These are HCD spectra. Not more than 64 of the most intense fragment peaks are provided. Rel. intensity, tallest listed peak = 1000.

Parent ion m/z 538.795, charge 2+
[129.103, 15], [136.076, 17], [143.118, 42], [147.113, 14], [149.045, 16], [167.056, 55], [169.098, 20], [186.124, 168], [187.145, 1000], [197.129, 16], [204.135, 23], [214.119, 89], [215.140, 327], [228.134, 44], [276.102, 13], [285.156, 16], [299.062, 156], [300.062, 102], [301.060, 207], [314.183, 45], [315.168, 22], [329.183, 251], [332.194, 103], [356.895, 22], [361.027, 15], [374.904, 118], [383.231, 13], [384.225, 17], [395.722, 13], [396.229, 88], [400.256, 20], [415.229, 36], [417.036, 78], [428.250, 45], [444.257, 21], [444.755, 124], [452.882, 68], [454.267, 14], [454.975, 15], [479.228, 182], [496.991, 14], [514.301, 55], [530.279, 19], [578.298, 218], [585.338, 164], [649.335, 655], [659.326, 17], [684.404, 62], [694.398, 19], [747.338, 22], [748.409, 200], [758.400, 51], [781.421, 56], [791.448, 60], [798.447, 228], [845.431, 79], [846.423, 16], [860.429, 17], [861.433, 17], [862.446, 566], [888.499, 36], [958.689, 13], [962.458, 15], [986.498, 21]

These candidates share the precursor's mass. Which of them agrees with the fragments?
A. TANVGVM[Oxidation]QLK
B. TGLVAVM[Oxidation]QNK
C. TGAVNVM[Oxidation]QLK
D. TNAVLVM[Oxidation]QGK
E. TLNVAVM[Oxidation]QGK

TLNVAVM[Oxidation]QGK, listed as E.

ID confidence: 99%
Peak assignments:
187.145 a2
649.335 y6
862.446 y8
215.140 b2
329.183 b3
798.447 y8-CH4SO
578.298 y5
748.409 y7
479.228 y4
186.124 y2-H2O
585.338 y6-CH4SO
332.194 y3
214.119 int. NV
684.404 y7-CH4SO
514.301 y5-CH4SO
428.250 b4
314.183 y3-H2O
228.134 int. LN
415.229 y4-CH4SO
204.135 y2
315.168 y3-NH3
400.256 a4
530.279 parent-NH3++
384.225 int. NVAV
285.156 int. NVA
197.129 b2-H2O
129.103 y1-H2O
147.113 y1
276.102 int. M[Oxidation]Q